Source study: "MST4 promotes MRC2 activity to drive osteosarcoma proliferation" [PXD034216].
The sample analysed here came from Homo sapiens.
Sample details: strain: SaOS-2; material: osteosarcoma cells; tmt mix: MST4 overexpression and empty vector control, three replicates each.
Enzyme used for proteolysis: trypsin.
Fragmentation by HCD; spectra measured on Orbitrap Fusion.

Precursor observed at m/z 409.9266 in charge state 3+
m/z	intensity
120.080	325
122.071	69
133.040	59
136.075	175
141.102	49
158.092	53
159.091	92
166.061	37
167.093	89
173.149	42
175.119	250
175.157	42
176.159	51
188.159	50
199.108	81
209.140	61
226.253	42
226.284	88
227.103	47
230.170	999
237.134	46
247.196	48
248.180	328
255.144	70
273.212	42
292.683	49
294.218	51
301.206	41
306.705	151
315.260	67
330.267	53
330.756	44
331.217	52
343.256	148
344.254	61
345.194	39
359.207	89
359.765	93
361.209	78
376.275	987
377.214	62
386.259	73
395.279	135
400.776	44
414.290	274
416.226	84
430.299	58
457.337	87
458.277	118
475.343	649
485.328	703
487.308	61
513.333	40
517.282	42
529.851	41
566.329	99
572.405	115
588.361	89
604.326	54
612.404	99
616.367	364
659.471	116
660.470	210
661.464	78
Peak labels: 376.275: y1 +K[TMT6plex] | 475.343: y2 +V | 612.404: y3 +H | 306.705: y3^2+ | 343.256: b1 +[TMT6plex]-I | 414.290: b2 +A | 485.328: b3 +A | 616.367: b4 +M | 377.214: b5^2+ +H | 315.260: a1 | 457.337: a3 | 209.140: int. HV-28 | 237.134: int. HV | 230.170: intact tag
Candidate: [TMT6plex]-IAAMHVK[TMT6plex]
Assignment confidence: confident, 99%
Modifications: a TMT 6/10/11-plex tag on the N-terminus and a TMT 6/10/11-plex tag on K7; Formula: C50[13C]8H100N12[15N]2O12S; Calculated mass: 1226.7575 Da; Precursor error: +0.4 ppm; Matched intensity: 53%; Bonds covered: 6 of 6